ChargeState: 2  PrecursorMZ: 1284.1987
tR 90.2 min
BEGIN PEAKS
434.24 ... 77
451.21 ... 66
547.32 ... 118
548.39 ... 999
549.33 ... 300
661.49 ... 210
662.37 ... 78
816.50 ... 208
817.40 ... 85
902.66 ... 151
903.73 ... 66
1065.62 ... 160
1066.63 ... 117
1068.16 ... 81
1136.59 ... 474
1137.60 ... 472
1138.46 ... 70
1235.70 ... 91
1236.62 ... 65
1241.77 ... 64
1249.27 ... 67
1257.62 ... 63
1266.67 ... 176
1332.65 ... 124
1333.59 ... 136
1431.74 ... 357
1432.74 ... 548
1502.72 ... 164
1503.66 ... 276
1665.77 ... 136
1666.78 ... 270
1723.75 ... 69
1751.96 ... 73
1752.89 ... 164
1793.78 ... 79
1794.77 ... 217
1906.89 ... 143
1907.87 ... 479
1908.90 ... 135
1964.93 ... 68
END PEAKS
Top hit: (tmtpro)-EIGPDC(cam)C(cam)PVVAYGALLPK(tmtpro), 0.99
Modified residues: a TMTpro tag on the N-terminus, carbamidomethylation on C6, carbamidomethylation on C7 and a TMTpro tag on K18
Formula: C103[13C]14H189N23[15N]4O32S2
Monoisotopic mass: 2566.3784 Da
Intensity explained: 55%
Backbone bonds with an ion: 9 of 17
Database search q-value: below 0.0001
Protein match: Methionyl-tRNA formyltransferase (fmt, A0A291Q3C6)
Residues: 77-94
Species: Streptomyces formicae
Observed mass: 2566.383 Da
Fragment matches: 451.21 [y1], 547.32 [b2], 548.39 [y2], 549.33 [y2 13C], 661.49 [y3], 662.37 [y3 13C], 816.50 [b5], 817.40 [b5 13C], 902.66 [y6], 903.73 [y6 13C], 1065.62 [y7], 1066.63 [y7 13C], 1136.59 [b7 or y8], 1235.70 [y9], 1236.62 [y9 13C], 1332.65 [b9], 1431.74 [y11 or b10], 1502.72 [b11], 1665.77 [b12], 1751.96 [y13], 1793.78 [b14], 1906.89 [b15]

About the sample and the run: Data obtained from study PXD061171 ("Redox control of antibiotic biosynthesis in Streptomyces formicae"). The biological source of the sample is Streptomyces formicae. Experimental condition: material: whole-cell biomass; medium: SFM agar; time: 5 days growth. The peptides come from proteins digested with trypsin. Acquisition details: instrument Orbitrap Eclipse, fragmentation CID. Low-resolution MS/MS; allow 0.5 m/z on fragment masses.